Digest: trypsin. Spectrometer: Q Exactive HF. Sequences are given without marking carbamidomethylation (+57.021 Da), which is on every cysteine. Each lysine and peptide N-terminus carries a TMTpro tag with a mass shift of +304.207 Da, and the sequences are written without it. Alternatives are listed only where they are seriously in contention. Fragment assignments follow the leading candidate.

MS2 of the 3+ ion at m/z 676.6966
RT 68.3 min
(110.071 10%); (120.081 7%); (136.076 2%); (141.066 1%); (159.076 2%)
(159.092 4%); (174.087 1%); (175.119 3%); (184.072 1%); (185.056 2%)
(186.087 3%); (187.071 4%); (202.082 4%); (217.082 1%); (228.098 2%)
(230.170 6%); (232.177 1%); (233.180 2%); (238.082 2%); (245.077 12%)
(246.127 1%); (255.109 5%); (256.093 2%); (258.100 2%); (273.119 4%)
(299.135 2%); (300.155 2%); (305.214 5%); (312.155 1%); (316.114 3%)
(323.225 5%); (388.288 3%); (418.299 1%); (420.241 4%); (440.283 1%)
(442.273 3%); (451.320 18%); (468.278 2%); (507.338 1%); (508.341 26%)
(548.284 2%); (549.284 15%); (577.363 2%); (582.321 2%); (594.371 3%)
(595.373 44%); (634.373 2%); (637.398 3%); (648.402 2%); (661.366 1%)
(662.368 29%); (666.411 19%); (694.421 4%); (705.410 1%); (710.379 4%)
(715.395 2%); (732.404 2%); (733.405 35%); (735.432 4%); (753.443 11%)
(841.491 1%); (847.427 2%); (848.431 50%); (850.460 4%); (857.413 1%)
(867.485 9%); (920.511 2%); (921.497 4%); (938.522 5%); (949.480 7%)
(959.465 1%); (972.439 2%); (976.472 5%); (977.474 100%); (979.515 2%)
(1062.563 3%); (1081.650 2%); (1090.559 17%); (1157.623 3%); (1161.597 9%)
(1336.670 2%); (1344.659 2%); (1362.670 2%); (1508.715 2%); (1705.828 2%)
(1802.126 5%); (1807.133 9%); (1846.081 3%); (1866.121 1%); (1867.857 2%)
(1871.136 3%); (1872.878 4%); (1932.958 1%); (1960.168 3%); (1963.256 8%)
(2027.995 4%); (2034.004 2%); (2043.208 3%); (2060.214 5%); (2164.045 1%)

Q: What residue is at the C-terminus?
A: Lysine [K].

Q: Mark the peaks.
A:
451.32 → y1 +K
508.34 → y2 +G
595.37 → y3 +S
666.41 → y4 +A
753.44 → y5 +S
867.49 → y6 +N
938.52 → y7 +A
420.24 → b1 +D
549.28 → b2 +E
662.37 → b3 +L
733.41 → b4 +A
848.43 → b5 +D
977.47 → b6 +E
1090.56 → b7 +I
1161.60 → b8 +A
1362.67 → b10 +NS
577.36 → y3-H2O
648.40 → y4-H2O
735.43 → y5-H2O
850.46 → y6-NH3
920.51 → y7-H2O
921.50 → y7-NH3
582.32 → y9-NH3²⁺
715.40 → b4-H2O
959.47 → b6-H2O
1344.66 → b10-H2O
634.37 → a3
705.41 → a4
949.48 → a6
1062.56 → a7
141.07 → int(SA-H2O)
159.08 → int(SA)
174.09 → int(NS-CO)
184.07 → int(NS-H2O)
186.09 → int(AN)
187.07 → int(AD)
202.08 → int(NS)
217.08 → int(DE-CO)
245.08 → int(DE)
255.11 → int(ANS-H2O)
273.12 → int(ANS)
300.16 → int(LAD)
316.11 → int(ADE)
305.21 → tag ion

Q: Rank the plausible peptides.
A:
1) DELADEIANSASGK (0.99)

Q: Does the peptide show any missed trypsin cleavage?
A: None.

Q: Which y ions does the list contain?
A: y1, y2, y3, y4, y5, y6 and y7.